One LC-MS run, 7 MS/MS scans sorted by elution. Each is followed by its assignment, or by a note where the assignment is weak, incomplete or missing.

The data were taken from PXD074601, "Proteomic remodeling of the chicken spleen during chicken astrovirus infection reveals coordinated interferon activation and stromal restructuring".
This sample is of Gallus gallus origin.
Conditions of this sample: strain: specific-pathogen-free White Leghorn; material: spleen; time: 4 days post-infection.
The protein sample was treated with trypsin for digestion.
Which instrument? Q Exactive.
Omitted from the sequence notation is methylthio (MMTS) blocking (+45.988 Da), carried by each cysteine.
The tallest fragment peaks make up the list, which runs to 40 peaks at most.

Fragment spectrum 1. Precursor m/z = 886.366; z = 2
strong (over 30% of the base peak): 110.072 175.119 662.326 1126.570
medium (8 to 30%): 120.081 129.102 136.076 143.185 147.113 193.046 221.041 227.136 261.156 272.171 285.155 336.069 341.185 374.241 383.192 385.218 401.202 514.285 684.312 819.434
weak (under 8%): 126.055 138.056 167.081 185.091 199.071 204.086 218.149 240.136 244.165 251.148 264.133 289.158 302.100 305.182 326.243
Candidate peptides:
1) CADDSETANYISAHTK	moderate, 75%
2) something else	very weak, 25%
Peak labels: 147.113 is y1 +K | 385.218 is y3 +HT | 819.434 is y7 | 221.041 is b2 +CA | 336.069 is b3 +D | 129.102 is y1-18 | 193.046 is a2 | 302.100 is internal-ADD | 110.072 is imm. H | 136.076 is imm. Y

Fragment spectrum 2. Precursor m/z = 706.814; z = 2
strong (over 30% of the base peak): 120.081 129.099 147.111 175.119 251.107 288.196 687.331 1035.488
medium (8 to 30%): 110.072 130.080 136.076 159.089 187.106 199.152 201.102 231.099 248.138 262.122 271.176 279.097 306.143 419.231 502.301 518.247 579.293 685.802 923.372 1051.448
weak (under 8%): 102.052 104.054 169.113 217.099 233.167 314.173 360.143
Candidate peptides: no peptide assigned

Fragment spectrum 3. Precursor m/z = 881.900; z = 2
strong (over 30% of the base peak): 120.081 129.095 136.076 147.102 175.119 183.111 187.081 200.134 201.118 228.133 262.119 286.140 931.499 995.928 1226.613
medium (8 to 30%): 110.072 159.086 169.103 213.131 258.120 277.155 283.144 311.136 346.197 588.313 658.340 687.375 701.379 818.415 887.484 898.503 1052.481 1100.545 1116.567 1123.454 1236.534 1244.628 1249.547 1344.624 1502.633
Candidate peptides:
1) GEVVECDSPDNLLQAK	weak, 60%
2) something else	weak, 40%
Peak labels: 898.503 is y8 | 1100.545 is y10 +DS | 1249.547 is y11 +C | 286.140 is b3 +GEV

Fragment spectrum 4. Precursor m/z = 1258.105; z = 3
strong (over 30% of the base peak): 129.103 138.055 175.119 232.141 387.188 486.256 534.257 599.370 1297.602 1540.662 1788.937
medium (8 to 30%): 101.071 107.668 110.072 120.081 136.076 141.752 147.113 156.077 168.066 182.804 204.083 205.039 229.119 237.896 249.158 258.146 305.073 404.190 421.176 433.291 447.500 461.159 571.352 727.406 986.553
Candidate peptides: no confident match

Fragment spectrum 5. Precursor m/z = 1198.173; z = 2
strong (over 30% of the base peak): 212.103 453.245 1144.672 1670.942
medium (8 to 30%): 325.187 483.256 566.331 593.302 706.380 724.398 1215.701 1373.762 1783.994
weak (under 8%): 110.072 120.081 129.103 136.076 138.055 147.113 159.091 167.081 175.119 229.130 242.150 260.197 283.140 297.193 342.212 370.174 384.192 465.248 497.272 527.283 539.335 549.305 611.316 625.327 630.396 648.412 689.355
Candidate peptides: not identified

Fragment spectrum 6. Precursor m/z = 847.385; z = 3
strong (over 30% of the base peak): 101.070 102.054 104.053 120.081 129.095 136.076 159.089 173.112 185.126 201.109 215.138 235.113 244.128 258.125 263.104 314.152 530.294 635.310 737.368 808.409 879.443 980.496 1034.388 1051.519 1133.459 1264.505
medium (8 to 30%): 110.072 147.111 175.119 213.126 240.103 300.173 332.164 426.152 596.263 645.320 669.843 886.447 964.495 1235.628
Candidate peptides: unassigned
Several fragments fit a peptide of similar m/z: LCYVALDFEQEMATAASSSSLEK, charge 3, m/z 847.05; its peaks: 147.111 is y1 | 426.152 is b3 | 737.368 is y7 | 808.409 is y8 | 879.443 is y9 | 980.496 is y10

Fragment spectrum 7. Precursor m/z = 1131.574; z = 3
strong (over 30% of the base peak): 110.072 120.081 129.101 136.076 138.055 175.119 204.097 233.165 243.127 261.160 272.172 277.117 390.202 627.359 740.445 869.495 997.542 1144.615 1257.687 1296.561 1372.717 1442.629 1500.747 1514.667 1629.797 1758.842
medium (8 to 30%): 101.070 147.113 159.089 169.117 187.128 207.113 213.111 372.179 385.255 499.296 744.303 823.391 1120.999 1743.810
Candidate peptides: no reliable match